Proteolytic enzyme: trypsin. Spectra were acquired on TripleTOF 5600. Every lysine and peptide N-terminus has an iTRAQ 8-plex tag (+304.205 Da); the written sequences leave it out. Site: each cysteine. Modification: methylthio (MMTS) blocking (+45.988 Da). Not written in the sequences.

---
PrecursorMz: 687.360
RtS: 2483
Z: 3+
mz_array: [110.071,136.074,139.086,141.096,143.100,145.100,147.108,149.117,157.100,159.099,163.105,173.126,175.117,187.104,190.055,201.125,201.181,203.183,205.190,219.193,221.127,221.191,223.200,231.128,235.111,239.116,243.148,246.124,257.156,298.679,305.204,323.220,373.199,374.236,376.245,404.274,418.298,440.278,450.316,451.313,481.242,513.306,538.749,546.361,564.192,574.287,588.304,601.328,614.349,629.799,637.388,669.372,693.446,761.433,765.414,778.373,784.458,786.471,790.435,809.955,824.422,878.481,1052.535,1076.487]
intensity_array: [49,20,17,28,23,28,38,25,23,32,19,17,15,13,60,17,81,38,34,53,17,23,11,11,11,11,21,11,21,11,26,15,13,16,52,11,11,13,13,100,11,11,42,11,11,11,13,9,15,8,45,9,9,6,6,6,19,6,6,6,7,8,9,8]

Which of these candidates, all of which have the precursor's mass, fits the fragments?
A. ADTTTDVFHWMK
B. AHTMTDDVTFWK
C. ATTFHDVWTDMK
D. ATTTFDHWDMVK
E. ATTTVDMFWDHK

Best fit: B

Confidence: 99%
Marked peaks: 110.071 H immonium; 257.156 b2++; 298.679 b3-H2O++; 373.199 b4++; 376.245 b1; 451.313 y1; 481.242 b6++; 513.306 b2; 538.749 b7++; 614.349 b3; 629.799 b9-H2O++; 637.388 y2; 784.458 y3; 1076.487 b7